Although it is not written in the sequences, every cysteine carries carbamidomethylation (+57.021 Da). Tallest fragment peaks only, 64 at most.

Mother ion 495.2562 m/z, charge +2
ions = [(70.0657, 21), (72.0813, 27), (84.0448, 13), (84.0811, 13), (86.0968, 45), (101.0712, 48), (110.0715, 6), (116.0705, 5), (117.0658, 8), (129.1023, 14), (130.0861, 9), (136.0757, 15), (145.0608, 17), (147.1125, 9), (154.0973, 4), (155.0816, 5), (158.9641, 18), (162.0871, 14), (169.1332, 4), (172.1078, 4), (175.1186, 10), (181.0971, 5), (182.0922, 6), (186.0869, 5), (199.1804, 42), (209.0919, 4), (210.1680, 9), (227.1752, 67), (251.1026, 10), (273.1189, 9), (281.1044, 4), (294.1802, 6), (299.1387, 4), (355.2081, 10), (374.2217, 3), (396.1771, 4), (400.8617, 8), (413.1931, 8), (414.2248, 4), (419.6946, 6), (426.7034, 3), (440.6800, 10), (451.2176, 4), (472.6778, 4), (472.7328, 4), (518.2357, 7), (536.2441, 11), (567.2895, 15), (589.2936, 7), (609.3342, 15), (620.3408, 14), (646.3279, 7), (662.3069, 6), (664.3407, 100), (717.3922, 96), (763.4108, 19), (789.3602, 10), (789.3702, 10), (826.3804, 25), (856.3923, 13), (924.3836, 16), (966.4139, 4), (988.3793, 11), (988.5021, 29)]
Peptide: SGQPPTQFK (confidence 98%)
Modifications: none | Theoretical neutral mass: 988.4978 Da | Mass error: +0.1 ppm | Intensity explained: 29% | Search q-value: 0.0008 | From protein: Uncharacterized protein (NVIE_027290, A0A060HPE4) | Position in protein: 299-307 | Measured neutral mass: 988.498 Da | Specificity: one end was not made by the enzyme | Residues whose order the peaks leave open: S1-G2, P5-Q7
Ions assigned: {"70.0657": "imm. P", "84.0448": "imm. Q-NH3", "84.0811": "imm. K-NH3", "101.0712": "imm. Q", "117.0658": "a2", "129.1023": "y1-H2O", "130.0861": "y1-NH3", "145.0608": "b2", "147.1125": "y1", "273.1189": "b3", "294.1802": "y2", "414.2248": "y7-H2O++", "620.3408": "y5", "717.3922": "y6"}

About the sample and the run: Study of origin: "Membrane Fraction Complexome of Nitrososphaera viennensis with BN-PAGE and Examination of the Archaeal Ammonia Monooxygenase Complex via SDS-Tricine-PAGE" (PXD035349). The sample material stems from Nitrososphaera viennensis EN76. The study characterises the membrane protein complexes of the ammonia-oxidizing archaeon Nitrososphaera viennensis to determine the subunit composition of the ammonia monooxygenase (AMO) complex. Membrane proteins from bioreactor-grown cells were separated by blue native PAGE, and gel bands were analysed by proteomics. The main AMO band was further resolved by SDS-Tricine-PAGE, and an AmoC band was digested with trypsin, chymotrypsin or GluC to distinguish AmoC homologs. Digested with trypsin. Spectra from Q Exactive HF. Fragment peaks have been charge-reduced to 1+ wherever their charge could be determined.